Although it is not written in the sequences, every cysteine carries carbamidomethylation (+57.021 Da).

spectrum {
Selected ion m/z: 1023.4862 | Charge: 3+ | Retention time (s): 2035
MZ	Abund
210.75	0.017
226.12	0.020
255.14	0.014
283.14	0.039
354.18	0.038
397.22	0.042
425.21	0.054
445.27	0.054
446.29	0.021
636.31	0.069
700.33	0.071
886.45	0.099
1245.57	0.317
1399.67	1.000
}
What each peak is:
* 886.45 = y8
* 1399.67 = y15
* 700.33 = y15(2+)
* 1245.57 = b15
* 226.12 = int(GAP)
* 283.14 = int(PGGA)
* 354.18 = int(PGAGA)
* 425.21 = int(PGAGAA)
First choice: LYQGGAGAGGMPGGAPGAGAAPSGGSGAGPKIEEVD [60%]
Precursor neutral mass: 3067.437 Da

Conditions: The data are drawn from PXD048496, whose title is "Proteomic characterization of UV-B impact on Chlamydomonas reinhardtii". Taxon: Chlamydomonas reinhardtii. Recorded for this sample: material: cells, membrane-enriched pellet; treatment: control (UV-B blocked); time: 16 h; medium: High Salt Medium. Peptides were produced with trypsin as the protease. Instrument used: Q Exactive HF.